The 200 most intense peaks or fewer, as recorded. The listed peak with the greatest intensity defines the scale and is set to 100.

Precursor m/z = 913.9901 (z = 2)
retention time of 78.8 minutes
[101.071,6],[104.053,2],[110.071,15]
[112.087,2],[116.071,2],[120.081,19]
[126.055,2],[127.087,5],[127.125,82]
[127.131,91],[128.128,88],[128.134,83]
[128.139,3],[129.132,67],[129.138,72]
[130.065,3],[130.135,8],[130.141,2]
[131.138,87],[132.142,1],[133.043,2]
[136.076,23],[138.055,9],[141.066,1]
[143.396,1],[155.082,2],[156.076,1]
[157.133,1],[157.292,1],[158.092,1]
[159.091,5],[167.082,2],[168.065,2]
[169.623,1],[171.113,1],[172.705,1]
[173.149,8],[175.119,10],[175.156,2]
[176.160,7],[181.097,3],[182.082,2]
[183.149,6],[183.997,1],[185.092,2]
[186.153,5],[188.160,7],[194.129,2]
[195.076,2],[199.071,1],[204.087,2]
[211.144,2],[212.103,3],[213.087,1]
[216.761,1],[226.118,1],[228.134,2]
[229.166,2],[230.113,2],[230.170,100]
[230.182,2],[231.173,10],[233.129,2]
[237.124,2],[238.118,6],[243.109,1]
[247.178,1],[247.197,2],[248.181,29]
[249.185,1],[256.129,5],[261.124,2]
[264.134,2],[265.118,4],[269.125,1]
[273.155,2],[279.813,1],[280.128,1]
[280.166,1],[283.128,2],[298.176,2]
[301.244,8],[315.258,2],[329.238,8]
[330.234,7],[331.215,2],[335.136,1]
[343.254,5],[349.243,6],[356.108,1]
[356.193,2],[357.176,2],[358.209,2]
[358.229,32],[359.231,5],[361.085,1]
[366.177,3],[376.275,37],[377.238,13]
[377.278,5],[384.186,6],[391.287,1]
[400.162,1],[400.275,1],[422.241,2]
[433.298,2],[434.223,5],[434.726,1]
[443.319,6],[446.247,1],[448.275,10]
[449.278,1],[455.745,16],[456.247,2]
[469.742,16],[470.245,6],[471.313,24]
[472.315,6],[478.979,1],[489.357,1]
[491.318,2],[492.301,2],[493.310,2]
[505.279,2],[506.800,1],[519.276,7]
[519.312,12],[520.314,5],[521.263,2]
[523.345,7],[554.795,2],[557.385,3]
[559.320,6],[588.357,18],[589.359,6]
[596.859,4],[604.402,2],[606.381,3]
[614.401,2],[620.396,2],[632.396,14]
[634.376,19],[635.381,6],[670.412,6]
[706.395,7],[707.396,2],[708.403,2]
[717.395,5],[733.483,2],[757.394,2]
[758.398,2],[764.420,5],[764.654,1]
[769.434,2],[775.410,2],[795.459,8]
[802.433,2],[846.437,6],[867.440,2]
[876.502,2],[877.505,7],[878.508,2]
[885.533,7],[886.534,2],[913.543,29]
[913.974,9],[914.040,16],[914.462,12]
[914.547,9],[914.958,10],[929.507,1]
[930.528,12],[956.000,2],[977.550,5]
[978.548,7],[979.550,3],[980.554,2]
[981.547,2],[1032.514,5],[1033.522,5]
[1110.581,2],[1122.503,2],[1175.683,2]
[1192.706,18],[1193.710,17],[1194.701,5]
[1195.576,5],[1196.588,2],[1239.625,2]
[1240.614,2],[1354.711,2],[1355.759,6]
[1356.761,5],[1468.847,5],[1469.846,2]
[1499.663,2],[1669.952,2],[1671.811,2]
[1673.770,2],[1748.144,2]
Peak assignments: y1 +K[+229.1629] 376.28 | y3 +PD 588.36 | y4 +E 717.40 | y5 +E 846.44 | y6 +W 1032.51 | y7 +Y 1195.58 | b1 +[+229.1629]-F 377.24 | b2 +A 448.28 | b3 +A 519.31 | b4 +L 632.40 | b5 +Y 795.46 | b7 +WE 1110.58 | b8 +E 1239.63 | a1 349.24 | a3 491.32 | a4 604.40 | imm F 120.08 | imm Y 136.08 | imm W 159.09 | tag ion 230.17 | reporter 127.13 | reporter 127.13 | reporter 128.13 | reporter 128.13 | reporter 128.14 | reporter 129.13 | reporter 129.14 | reporter 130.14 | reporter 130.14 | reporter 131.14 | reporter+i 132.14 | tag ion+i 231.17 | y1+i 377.28 | b2+i 449.28 | b3+i 520.31 | y3+i 589.36 | y6+i 1033.52 | y7+i 1196.59
Putative peptide: [+229.1629]-FAALYWEEPDK[+229.1629] (confidence 0.99)
PTMs: a TMT 6/10/11-plex tag on the N-terminus and a TMT 6/10/11-plex tag on K11
Elemental formula: C82[13C]8H129N15[15N]2O23
Precursor error: +0.0 ppm
Share of listed intensity explained: 56%

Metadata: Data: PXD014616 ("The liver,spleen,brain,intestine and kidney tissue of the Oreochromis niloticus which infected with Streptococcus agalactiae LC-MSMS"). Species of origin: Oreochromis niloticus niloticus. Conditions of this sample: fraction: 10. Digested with trypsin. Spectra were acquired by HCD fragmentation; the instrument was Q Exactive.